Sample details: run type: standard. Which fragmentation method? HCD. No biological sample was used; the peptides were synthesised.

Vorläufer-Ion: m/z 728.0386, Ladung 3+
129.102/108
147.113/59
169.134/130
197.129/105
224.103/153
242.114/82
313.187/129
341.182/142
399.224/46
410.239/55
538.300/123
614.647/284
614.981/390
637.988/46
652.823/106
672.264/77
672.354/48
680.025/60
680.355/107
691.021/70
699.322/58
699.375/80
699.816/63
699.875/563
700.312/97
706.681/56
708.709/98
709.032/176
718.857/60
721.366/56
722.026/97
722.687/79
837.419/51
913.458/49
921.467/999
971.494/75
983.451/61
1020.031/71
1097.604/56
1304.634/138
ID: GSPVPAGALQPPEYPWMKEK (fairly high)
Theoretical neutral mass: 2181.0929 Da
Explained intensity: 48%
Backbone bonds with an ion: 8 of 19
Measured neutral mass: 2181.094 Da
Peak labels:
  129.10 y1-H2O
  147.11 y1
  224.10 b3-H2O
  242.11 b3
  313.19 a4
  341.18 b4
  410.24 internal ALQP
  538.30 internal PAGALQ
  652.82 y10^2+
  680.03 y18^3+
  680.36 y18^3+ isotope
  709.03 y19^3+
  721.37 y5
  837.42 y14^2+
  921.47 y16^2+
  1304.63 y10